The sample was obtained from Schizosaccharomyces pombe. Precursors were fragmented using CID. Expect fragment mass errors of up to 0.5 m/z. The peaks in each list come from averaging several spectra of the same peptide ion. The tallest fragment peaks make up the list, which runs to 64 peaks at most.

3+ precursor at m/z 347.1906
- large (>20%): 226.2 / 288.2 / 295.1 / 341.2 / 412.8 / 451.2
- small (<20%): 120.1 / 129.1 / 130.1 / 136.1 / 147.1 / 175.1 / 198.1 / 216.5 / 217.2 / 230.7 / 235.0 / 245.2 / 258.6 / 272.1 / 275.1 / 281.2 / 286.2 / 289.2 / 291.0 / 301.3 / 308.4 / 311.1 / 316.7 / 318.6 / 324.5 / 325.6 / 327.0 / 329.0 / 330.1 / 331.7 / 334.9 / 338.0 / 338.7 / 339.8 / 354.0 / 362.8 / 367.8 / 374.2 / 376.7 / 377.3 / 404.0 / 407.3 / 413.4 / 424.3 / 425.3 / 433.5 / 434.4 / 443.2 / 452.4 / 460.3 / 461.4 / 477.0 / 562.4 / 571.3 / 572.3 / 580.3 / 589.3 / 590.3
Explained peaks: y1 at 175.1, y2 at 288.2, y3 at 451.2, y3++ at 226.2, y4 at 580.3, y4++ at 291.0, y6++ at 412.8, y7++ at 477.0, b4 at 460.3, b5 at 589.3, b5++ at 295.1, b6++ at 376.7, b2-H2O at 198.1, b4-NH3 at 443.2, b5-NH3 at 572.3, b5-H2O++ at 286.2, parent-H2O+++ at 341.2, imm(F) at 120.1, y3 isotope at 452.4, b4 isotope at 461.4, b5 isotope at 590.3
Peptide matches: {"SKPFEYLR": "99%"}
PTMs: none
Residues the ladder does not order: P3-F4